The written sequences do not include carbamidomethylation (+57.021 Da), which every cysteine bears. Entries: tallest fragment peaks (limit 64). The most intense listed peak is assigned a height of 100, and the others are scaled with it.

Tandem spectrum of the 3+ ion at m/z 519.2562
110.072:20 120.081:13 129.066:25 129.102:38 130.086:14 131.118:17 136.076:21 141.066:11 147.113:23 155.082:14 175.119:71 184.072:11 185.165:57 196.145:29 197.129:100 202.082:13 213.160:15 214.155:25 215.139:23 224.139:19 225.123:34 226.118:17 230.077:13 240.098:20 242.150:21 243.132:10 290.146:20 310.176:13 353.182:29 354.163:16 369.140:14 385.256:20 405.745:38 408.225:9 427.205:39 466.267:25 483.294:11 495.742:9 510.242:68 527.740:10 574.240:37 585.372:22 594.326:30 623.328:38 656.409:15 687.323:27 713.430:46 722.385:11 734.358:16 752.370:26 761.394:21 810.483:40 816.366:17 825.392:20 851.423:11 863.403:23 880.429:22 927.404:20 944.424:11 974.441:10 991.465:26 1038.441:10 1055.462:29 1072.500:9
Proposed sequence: QLEIQQEIM(ox)HDR (prob. 0.50); QLELQQEIM(ox)HDR (prob. 0.50)
The sequence fits with Ile and with Leu.
Neutral mass: 1554.747 Da
Identified fragments for the first candidate: {"175.119": "y1", "290.146": "y2", "427.205": "y3", "574.240": "y4", "687.323": "y5", "816.366": "y6", "944.424": "y7", "242.150": "b2", "510.242": "y4-CH4SO", "623.328": "y5-CH4SO", "752.370": "y6-CH4SO", "880.429": "y7-CH4SO", "927.404": "y7-NH3", "1055.462": "y8-NH3", "527.740": "y8-H2O²⁺", "224.139": "b2-H2O", "225.123": "b2-NH3", "353.182": "b3-H2O", "354.163": "b3-NH3", "466.267": "b4-H2O", "594.326": "b5-H2O", "722.385": "b6-H2O", "851.423": "b7-H2O", "214.155": "a2", "110.072": "Imm-H"}

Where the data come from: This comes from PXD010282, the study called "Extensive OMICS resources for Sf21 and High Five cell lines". Organisms in this study: Spodoptera frugiperda and Trichoplusia ni. The sample was digested using trypsin. Fragment peaks have been charge-reduced to 1+ wherever their charge could be determined.